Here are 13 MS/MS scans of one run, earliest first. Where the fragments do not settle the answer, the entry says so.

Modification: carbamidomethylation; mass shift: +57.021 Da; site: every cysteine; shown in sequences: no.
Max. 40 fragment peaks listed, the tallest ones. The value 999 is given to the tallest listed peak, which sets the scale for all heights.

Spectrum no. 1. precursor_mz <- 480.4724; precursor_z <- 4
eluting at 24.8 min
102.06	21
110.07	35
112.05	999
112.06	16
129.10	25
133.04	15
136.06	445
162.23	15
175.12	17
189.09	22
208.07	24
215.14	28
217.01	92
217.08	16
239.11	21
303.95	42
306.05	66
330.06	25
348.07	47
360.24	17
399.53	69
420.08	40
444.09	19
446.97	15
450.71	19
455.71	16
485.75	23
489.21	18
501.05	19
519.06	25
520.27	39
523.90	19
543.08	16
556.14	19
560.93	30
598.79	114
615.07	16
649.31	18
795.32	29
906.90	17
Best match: THTGERPYPCAECGKR (90%)
Mass error: +1.6 ppm; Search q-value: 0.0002; Species: Mus musculus
Peak identities:
102.06	21 = immonium E
110.07	35 = immonium H
112.05	999 = n/a
112.06	16 = n/a
129.10	25 = n/a
133.04	15 = immonium C(cam)
136.06	445 = n/a
162.23	15 = n/a
175.12	17 = y1
189.09	22 = n/a
208.07	24 = n/a
215.14	28 = n/a
217.01	92 = n/a
217.08	16 = n/a
239.11	21 = b2
303.95	42 = n/a
306.05	66 = n/a
330.06	25 = n/a
348.07	47 = n/a
360.24	17 = y3
399.53	69 = n/a
420.08	40 = n/a
444.09	19 = n/a
446.97	15 = n/a
450.71	19 = n/a
455.71	16 = n/a
485.75	23 = n/a
489.21	18 = y8^2
501.05	19 = n/a
519.06	25 = n/a
520.27	39 = y4
523.90	19 = n/a
543.08	16 = n/a
556.14	19 = n/a
560.93	30 = y14^3
598.79	114 = n/a
615.07	16 = n/a
649.31	18 = y5
795.32	29 = n/a
906.90	17 = n/a

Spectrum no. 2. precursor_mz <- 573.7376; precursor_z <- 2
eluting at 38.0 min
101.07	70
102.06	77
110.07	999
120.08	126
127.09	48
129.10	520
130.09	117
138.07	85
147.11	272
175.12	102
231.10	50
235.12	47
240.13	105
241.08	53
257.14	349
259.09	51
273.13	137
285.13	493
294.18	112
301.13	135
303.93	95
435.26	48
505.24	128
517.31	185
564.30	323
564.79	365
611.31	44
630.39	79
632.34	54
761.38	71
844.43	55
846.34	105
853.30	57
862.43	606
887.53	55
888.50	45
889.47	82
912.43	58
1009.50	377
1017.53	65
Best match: HYYNCDFK (90%)
Mass error: +0.5 ppm; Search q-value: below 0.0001; Species: Mus musculus
Peak identities:
101.07	70 = n/a
102.06	77 = n/a
110.07	999 = immonium H
120.08	126 = immonium F
127.09	48 = n/a
129.10	520 = y1-H2O
130.09	117 = y1-NH3
138.07	85 = n/a
147.11	272 = y1
175.12	102 = n/a
231.10	50 = n/a
235.12	47 = n/a
240.13	105 = n/a
241.08	53 = n/a
257.14	349 = n/a
259.09	51 = n/a
273.13	137 = a2
285.13	493 = n/a
294.18	112 = y2
301.13	135 = b2
303.93	95 = n/a
435.26	48 = n/a
505.24	128 = n/a
517.31	185 = n/a
564.30	323 = n/a
564.79	365 = n/a
611.31	44 = n/a
630.39	79 = n/a
632.34	54 = n/a
761.38	71 = n/a
844.43	55 = n/a
846.34	105 = y6
853.30	57 = b6
862.43	606 = n/a
887.53	55 = n/a
888.50	45 = n/a
889.47	82 = n/a
912.43	58 = n/a
1009.50	377 = n/a
1017.53	65 = n/a
Probable second peptide in the scan: HFTEDIQTR, charge 2, m/z 573.78; its peaks: y1 (175.12), b2 (285.13), y4 (517.31), y6 (761.38), y7 (862.43), y8 (1009.50)

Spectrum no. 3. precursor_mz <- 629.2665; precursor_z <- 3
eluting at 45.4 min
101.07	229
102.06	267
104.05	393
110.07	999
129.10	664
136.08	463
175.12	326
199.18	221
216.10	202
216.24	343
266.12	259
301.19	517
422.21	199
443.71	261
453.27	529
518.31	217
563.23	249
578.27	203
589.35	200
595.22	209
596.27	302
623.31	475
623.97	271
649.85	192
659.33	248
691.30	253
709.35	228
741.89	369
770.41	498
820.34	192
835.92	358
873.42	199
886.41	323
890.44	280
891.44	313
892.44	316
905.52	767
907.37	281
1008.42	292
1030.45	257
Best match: VDCGYPSVTSEQCNNR (90%)
Mass error: +2.4 ppm; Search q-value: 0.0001; Species: Mus musculus
Peak identities:
101.07	229 = immonium Q
102.06	267 = immonium E
104.05	393 = n/a
110.07	999 = n/a
129.10	664 = n/a
136.08	463 = immonium Y
175.12	326 = y1
199.18	221 = n/a
216.10	202 = n/a
216.24	343 = n/a
266.12	259 = n/a
301.19	517 = n/a
422.21	199 = n/a
443.71	261 = n/a
453.27	529 = n/a
518.31	217 = n/a
563.23	249 = y4
578.27	203 = n/a
589.35	200 = n/a
595.22	209 = b5
596.27	302 = n/a
623.31	475 = n/a
623.97	271 = n/a
649.85	192 = n/a
659.33	248 = n/a
691.30	253 = y5
709.35	228 = n/a
741.89	369 = n/a
770.41	498 = n/a
820.34	192 = y6
835.92	358 = n/a
873.42	199 = n/a
886.41	323 = n/a
890.44	280 = n/a
891.44	313 = n/a
892.44	316 = n/a
905.52	767 = n/a
907.37	281 = y7
1008.42	292 = y8
1030.45	257 = n/a

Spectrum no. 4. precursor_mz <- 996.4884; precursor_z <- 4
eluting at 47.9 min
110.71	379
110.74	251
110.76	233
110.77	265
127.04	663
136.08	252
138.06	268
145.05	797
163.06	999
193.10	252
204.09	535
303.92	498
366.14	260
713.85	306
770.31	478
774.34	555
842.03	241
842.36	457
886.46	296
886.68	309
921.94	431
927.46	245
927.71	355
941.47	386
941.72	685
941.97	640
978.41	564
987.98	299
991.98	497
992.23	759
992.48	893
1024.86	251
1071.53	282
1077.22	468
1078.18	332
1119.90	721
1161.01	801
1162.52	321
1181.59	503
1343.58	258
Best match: GYGYGQGAGTLSTDKGESLGIKHEEAPGHRPTTNPNASK (60%) or none of these (40%)
Peak identities:
110.71	379 = n/a
110.74	251 = n/a
110.76	233 = n/a
110.77	265 = n/a
127.04	663 = n/a
136.08	252 = immonium Y
138.06	268 = n/a
145.05	797 = n/a
163.06	999 = n/a
193.10	252 = a2
204.09	535 = n/a
303.92	498 = n/a
366.14	260 = n/a
713.85	306 = n/a
770.31	478 = n/a
774.34	555 = n/a
842.03	241 = n/a
842.36	457 = n/a
886.46	296 = n/a
886.68	309 = n/a
921.94	431 = b19^2
927.46	245 = n/a
927.71	355 = n/a
941.47	386 = y37^4
941.72	685 = y37^4 13C
941.97	640 = y37^4 13C2
978.41	564 = n/a
987.98	299 = n/a
991.98	497 = parent-H2O^4
992.23	759 = parent-NH3^4
992.48	893 = parent-NH3^4 13C
1024.86	251 = n/a
1071.53	282 = n/a
1077.22	468 = y31^3
1078.18	332 = n/a
1119.90	721 = y33^3
1161.01	801 = n/a
1162.52	321 = n/a
1181.59	503 = y35^3
1343.58	258 = n/a

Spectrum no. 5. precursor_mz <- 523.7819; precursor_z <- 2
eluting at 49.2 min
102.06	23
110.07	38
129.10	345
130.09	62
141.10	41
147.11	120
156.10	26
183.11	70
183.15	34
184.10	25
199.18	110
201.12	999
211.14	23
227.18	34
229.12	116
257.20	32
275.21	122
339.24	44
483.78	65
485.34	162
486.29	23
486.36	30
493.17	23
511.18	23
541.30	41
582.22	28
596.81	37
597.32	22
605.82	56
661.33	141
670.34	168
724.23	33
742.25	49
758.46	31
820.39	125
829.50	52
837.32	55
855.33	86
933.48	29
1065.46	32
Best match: ILSSCPEIK (90%)
Mass error: +1.4 ppm; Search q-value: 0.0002; Species: Mus musculus
Peak identities:
102.06	23 = immonium E
110.07	38 = n/a
129.10	345 = y1-H2O
130.09	62 = y1-NH3
141.10	41 = n/a
147.11	120 = y1
156.10	26 = n/a
183.11	70 = n/a
183.15	34 = n/a
184.10	25 = n/a
199.18	110 = a2
201.12	999 = n/a
211.14	23 = n/a
227.18	34 = b2
229.12	116 = n/a
257.20	32 = n/a
275.21	122 = n/a
339.24	44 = n/a
483.78	65 = n/a
485.34	162 = n/a
486.29	23 = y4
486.36	30 = n/a
493.17	23 = n/a
511.18	23 = n/a
541.30	41 = n/a
582.22	28 = n/a
596.81	37 = n/a
597.32	22 = n/a
605.82	56 = n/a
661.33	141 = n/a
670.34	168 = n/a
724.23	33 = n/a
742.25	49 = n/a
758.46	31 = n/a
820.39	125 = y7
829.50	52 = n/a
837.32	55 = n/a
855.33	86 = n/a
933.48	29 = y8
1065.46	32 = n/a

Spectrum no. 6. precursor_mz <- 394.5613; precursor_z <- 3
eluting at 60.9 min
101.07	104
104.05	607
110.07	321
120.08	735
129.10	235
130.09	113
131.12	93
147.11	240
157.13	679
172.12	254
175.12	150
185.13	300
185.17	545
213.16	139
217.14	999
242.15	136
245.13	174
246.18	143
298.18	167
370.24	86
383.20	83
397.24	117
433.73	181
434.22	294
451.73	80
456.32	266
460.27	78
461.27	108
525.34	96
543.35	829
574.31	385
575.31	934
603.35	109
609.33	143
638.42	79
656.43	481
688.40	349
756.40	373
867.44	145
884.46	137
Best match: LAIQFGNYKK (99%)
Mass error: +1.4 ppm; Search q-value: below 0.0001; Species: Mus musculus
Peak identities:
101.07	104 = immonium Q
104.05	607 = n/a
110.07	321 = n/a
120.08	735 = immonium F
129.10	235 = y1-H2O
130.09	113 = y1-NH3
131.12	93 = n/a
147.11	240 = y1
157.13	679 = a2
172.12	254 = n/a
175.12	150 = n/a
185.13	300 = b2
185.17	545 = n/a
213.16	139 = n/a
217.14	999 = n/a
242.15	136 = n/a
245.13	174 = n/a
246.18	143 = n/a
298.18	167 = n/a
370.24	86 = n/a
383.20	83 = n/a
397.24	117 = n/a
433.73	181 = n/a
434.22	294 = y7-NH3^2
451.73	80 = n/a
456.32	266 = n/a
460.27	78 = n/a
461.27	108 = n/a
525.34	96 = n/a
543.35	829 = n/a
574.31	385 = n/a
575.31	934 = n/a
603.35	109 = n/a
609.33	143 = y5
638.42	79 = n/a
656.43	481 = n/a
688.40	349 = n/a
756.40	373 = y6
867.44	145 = y7-NH3
884.46	137 = y7

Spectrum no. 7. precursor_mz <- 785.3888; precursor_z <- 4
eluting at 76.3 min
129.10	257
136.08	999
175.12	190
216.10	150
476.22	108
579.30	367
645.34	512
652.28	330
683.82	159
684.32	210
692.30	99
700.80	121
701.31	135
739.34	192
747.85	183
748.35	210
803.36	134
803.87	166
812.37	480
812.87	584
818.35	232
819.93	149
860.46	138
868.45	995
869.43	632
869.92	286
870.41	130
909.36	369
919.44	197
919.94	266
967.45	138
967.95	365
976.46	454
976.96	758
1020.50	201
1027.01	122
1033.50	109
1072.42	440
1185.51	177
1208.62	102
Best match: MSSAVSPTPDITSEPPGYIYSSNFHAVKR (60%) or none of these (40%)
Peak identities:
129.10	257 = n/a
136.08	999 = immonium Y
175.12	190 = y1
216.10	150 = n/a
476.22	108 = b5
579.30	367 = y15^3
645.34	512 = n/a
652.28	330 = n/a
683.82	159 = n/a
684.32	210 = n/a
692.30	99 = n/a
700.80	121 = n/a
701.31	135 = n/a
739.34	192 = n/a
747.85	183 = n/a
748.35	210 = n/a
803.36	134 = n/a
803.87	166 = n/a
812.37	480 = n/a
812.87	584 = n/a
818.35	232 = n/a
819.93	149 = y14^2
860.46	138 = n/a
868.45	995 = y15^2
869.43	632 = n/a
869.92	286 = n/a
870.41	130 = n/a
909.36	369 = n/a
919.44	197 = n/a
919.94	266 = n/a
967.45	138 = n/a
967.95	365 = n/a
976.46	454 = n/a
976.96	758 = n/a
1020.50	201 = n/a
1027.01	122 = y18^2
1033.50	109 = n/a
1072.42	440 = n/a
1185.51	177 = n/a
1208.62	102 = y10
Probable second peptide in the scan: KAYCEPCYINTLEQCSVCSKPIMER, charge 4, m/z 784.86; its peaks: y5 (645.34), b5 (652.28), y7 (860.46), b7 (909.36), y8 (1020.50), b8 (1072.42), b9 (1185.51)

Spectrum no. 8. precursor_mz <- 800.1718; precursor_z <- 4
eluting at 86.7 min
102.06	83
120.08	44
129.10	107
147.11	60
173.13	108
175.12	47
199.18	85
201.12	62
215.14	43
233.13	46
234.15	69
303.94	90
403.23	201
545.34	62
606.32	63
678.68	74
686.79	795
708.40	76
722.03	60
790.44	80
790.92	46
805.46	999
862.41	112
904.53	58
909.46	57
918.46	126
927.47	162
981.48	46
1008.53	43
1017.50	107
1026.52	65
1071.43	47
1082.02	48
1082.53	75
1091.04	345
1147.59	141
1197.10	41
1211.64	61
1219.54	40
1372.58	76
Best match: ITNNVQRPGFATHAASTSPTELVPYGLSLR (90%)
Mass error: -1.5 ppm; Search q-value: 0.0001; Species: Mus musculus
Peak identities:
102.06	83 = immonium E
120.08	44 = immonium F
129.10	107 = n/a
147.11	60 = n/a
173.13	108 = internal LS-CO
175.12	47 = y1
199.18	85 = n/a
201.12	62 = internal LS
215.14	43 = b2
233.13	46 = n/a
234.15	69 = n/a
303.94	90 = n/a
403.23	201 = y7^2
545.34	62 = y5
606.32	63 = n/a
678.68	74 = n/a
686.79	795 = n/a
708.40	76 = y6
722.03	60 = n/a
790.44	80 = n/a
790.92	46 = n/a
805.46	999 = y7
862.41	112 = n/a
904.53	58 = y8
909.46	57 = n/a
918.46	126 = b18-H2O^2
927.47	162 = b18^2
981.48	46 = n/a
1008.53	43 = b29^3
1017.50	107 = b20-H2O^2
1026.52	65 = b20^2
1071.43	47 = n/a
1082.02	48 = b21-H2O^2
1082.53	75 = b21-NH3^2
1091.04	345 = b21^2
1147.59	141 = b22^2
1197.10	41 = b23^2
1211.64	61 = n/a
1219.54	40 = n/a
1372.58	76 = n/a

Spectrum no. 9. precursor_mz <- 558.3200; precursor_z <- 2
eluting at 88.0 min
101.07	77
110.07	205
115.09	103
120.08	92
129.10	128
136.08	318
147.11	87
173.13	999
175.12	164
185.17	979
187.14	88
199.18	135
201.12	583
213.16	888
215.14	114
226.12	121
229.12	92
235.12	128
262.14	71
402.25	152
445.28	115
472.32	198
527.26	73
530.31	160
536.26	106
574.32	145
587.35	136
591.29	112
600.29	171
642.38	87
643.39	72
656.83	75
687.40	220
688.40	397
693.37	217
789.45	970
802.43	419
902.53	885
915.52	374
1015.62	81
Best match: SLLDLEANIK (99%)
Mass error: +1.8 ppm; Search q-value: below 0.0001; Species: Mus musculus
Peak identities:
101.07	77 = n/a
110.07	205 = n/a
115.09	103 = n/a
120.08	92 = n/a
129.10	128 = y1-H2O
136.08	318 = n/a
147.11	87 = y1
173.13	999 = a2
175.12	164 = n/a
185.17	979 = n/a
187.14	88 = n/a
199.18	135 = n/a
201.12	583 = b2
213.16	888 = n/a
215.14	114 = n/a
226.12	121 = n/a
229.12	92 = n/a
235.12	128 = n/a
262.14	71 = n/a
402.25	152 = n/a
445.28	115 = y4
472.32	198 = n/a
527.26	73 = n/a
530.31	160 = n/a
536.26	106 = n/a
574.32	145 = y5
587.35	136 = n/a
591.29	112 = n/a
600.29	171 = n/a
642.38	87 = n/a
643.39	72 = n/a
656.83	75 = n/a
687.40	220 = y6
688.40	397 = n/a
693.37	217 = n/a
789.45	970 = n/a
802.43	419 = y7
902.53	885 = n/a
915.52	374 = y8
1015.62	81 = n/a
Probable second peptide in the scan: VLITTDLLAR, charge 2, m/z 557.85; its peaks: y1 (175.12), b2 (213.16), y4 (472.32), y5 (587.35), y6 (688.40), y7 (789.45), y8 (902.53), y9 (1015.62)

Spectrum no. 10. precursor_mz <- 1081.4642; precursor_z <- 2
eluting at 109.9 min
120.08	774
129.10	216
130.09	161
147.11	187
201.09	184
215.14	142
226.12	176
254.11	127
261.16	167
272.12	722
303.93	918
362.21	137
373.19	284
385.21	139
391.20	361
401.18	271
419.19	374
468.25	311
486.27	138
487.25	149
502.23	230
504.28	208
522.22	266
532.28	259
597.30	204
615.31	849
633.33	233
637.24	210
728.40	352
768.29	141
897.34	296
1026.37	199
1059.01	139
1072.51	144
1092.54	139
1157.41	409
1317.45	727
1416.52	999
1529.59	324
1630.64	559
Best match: EAAFLTIVCMEEMDDMEK (99%)
Mass error: +2.4 ppm; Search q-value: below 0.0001; Species: Mus musculus
Peak identities:
120.08	774 = immonium F
129.10	216 = y1-H2O
130.09	161 = y1-NH3
147.11	187 = y1
201.09	184 = b2
215.14	142 = internal LT
226.12	176 = n/a
254.11	127 = b3-H2O
261.16	167 = internal FL
272.12	722 = b3
303.93	918 = n/a
362.21	137 = internal FLT
373.19	284 = n/a
385.21	139 = n/a
391.20	361 = a4
401.18	271 = b4-H2O
419.19	374 = b4
468.25	311 = n/a
486.27	138 = n/a
487.25	149 = n/a
502.23	230 = n/a
504.28	208 = a5
522.22	266 = y4
532.28	259 = b5
597.30	204 = n/a
615.31	849 = b6-H2O
633.33	233 = b6
637.24	210 = y5
728.40	352 = b7-H2O
768.29	141 = y6
897.34	296 = y7
1026.37	199 = y8
1059.01	139 = n/a
1072.51	144 = n/a
1092.54	139 = n/a
1157.41	409 = y9
1317.45	727 = y10
1416.52	999 = y11
1529.59	324 = y12
1630.64	559 = y13

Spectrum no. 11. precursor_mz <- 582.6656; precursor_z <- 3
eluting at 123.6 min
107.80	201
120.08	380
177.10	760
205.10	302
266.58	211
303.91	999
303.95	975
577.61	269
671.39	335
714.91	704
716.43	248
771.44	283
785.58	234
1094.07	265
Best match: GFLSGLLDNIKQELAK (90%)
Mass error: +1.5 ppm; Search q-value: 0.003; Species: Mus musculus
Peak identities:
107.80	201 = n/a
120.08	380 = immonium F
177.10	760 = a2
205.10	302 = b2
266.58	211 = n/a
303.91	999 = n/a
303.95	975 = n/a
577.61	269 = n/a
671.39	335 = y12^2
714.91	704 = y13^2
716.43	248 = y6
771.44	283 = n/a
785.58	234 = n/a
1094.07	265 = n/a

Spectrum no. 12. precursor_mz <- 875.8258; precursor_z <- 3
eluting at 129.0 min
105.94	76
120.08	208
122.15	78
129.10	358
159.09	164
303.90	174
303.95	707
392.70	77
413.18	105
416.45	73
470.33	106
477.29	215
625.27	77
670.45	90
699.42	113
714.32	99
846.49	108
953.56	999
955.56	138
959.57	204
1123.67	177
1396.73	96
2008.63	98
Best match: IFKPAAAFLPEWMGIPADLSPLLK (90%)
Mass error: +4.4 ppm; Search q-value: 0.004; Species: Mus musculus
Peak identities:
105.94	76 = n/a
120.08	208 = immonium F
122.15	78 = n/a
129.10	358 = y1-H2O
159.09	164 = immonium W
303.90	174 = n/a
303.95	707 = n/a
392.70	77 = n/a
413.18	105 = internal PEW
416.45	73 = n/a
470.33	106 = y4
477.29	215 = y9^2
625.27	77 = n/a
670.45	90 = y6
699.42	113 = b7
714.32	99 = internal PEWMGI
846.49	108 = b8
953.56	999 = y9
955.56	138 = n/a
959.57	204 = b9
1123.67	177 = y11
1396.73	96 = n/a
2008.63	98 = n/a

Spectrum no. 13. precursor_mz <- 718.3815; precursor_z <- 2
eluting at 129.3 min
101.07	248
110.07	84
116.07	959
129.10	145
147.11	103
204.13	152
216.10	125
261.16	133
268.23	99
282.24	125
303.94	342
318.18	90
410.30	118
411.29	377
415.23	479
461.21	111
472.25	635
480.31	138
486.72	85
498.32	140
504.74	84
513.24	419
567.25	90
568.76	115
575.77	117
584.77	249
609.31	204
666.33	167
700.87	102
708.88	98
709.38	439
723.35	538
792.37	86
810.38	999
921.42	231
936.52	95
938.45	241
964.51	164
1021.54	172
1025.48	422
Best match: ARTPGPAPLCPGGGK (90%)
Mass error: +5.8 ppm; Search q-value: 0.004; Species: Mus musculus
Peak identities:
101.07	248 = n/a
110.07	84 = n/a
116.07	959 = n/a
129.10	145 = y1-H2O
147.11	103 = y1
204.13	152 = y2
216.10	125 = n/a
261.16	133 = y3
268.23	99 = n/a
282.24	125 = n/a
303.94	342 = n/a
318.18	90 = y4
410.30	118 = n/a
411.29	377 = n/a
415.23	479 = y5
461.21	111 = n/a
472.25	635 = n/a
480.31	138 = n/a
486.72	85 = n/a
498.32	140 = n/a
504.74	84 = n/a
513.24	419 = n/a
567.25	90 = n/a
568.76	115 = n/a
575.77	117 = n/a
584.77	249 = n/a
609.31	204 = n/a
666.33	167 = n/a
700.87	102 = n/a
708.88	98 = n/a
709.38	439 = parent-H2O^2
723.35	538 = n/a
792.37	86 = n/a
810.38	999 = n/a
921.42	231 = n/a
936.52	95 = n/a
938.45	241 = n/a
964.51	164 = n/a
1021.54	172 = n/a
1025.48	422 = n/a

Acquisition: The sample is from Mus musculus. MTBE/MeOH/NH4Cl extraction; protein pellet lysed in urea, reduced, alkylated, trypsin digested, C18 desalted; nanoLC Q Exactive HF-X, DDA, positive mode. Sample details: genotype: wild type; health: healthy. Proteins were subjected to digestion with trypsin. Fragmentation by HCD; spectra measured on Q Exactive HF-X.